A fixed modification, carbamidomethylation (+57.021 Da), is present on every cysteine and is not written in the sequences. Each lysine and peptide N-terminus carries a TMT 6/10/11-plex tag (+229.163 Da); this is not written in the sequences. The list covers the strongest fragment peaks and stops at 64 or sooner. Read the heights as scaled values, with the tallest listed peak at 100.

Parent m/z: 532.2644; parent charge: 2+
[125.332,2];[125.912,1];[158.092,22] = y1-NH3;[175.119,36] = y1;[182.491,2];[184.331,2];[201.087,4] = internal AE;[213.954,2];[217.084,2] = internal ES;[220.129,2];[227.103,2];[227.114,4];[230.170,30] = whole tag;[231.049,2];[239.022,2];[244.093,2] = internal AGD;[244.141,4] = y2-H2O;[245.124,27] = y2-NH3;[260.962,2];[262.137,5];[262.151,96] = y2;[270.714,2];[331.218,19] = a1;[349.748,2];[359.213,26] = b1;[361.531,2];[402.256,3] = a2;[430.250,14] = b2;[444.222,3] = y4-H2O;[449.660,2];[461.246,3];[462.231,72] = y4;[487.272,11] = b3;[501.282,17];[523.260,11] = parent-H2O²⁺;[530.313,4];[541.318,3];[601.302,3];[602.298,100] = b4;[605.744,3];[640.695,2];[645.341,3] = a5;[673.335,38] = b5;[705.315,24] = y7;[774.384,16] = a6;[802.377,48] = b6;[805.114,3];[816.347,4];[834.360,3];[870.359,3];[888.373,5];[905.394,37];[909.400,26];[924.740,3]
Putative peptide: EAGDAESR
Reliability: high
Mods: only the fixed ones | Elemental formula: C39[13C]4H71N12[15N]O18 | Mass error: -0.2 ppm | Bond coverage: 7 of 7 | From protein: 14-3-3 protein sigma (SFN, P31947) | Residues: 110-117 | Observed mass: 1062.514 Da | Residues the ladder does not order: none

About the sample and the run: Biological source: Homo sapiens. Sample details: material: lung tissue; clinical group: never-smoker lung adenocarcinoma without EGFR or ALK alteration; extract: tryptic peptides, high-pH reversed-phase fraction, global proteome; fraction: 10. The protein sample was treated with trypsin for digestion. Run on Q Exactive, fragmented with HCD.